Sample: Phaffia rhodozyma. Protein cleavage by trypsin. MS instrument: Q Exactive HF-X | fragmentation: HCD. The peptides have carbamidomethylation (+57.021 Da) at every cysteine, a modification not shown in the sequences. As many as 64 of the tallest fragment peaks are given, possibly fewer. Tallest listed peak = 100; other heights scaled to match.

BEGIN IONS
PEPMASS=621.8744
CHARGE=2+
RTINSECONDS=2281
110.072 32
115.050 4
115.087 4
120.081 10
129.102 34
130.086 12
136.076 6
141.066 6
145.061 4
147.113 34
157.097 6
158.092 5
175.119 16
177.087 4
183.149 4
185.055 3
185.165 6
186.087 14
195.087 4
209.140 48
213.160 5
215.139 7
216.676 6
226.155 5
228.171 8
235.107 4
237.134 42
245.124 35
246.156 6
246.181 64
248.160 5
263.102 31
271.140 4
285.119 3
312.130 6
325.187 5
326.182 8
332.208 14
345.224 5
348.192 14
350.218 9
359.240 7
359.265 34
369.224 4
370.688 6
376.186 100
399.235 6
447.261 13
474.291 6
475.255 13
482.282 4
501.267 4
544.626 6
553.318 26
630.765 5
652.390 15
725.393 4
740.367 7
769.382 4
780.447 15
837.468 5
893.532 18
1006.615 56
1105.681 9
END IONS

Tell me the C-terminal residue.
Arginine (R).

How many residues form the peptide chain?
Length: 11 residues.

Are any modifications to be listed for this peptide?
None to report.

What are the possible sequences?
1. HVILQVAHGIR (secure)

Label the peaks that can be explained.
110.072,Imm-H
158.092,y1-NH3
175.119,y1
209.140,a2
237.134,b2
332.208,b3-H2O
345.224,y3
350.218,b3
482.282,y4
553.318,y5
652.390,y6
780.447,y7
893.532,y8
1006.615,y9
1105.681,y10

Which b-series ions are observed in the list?
b2 and b3.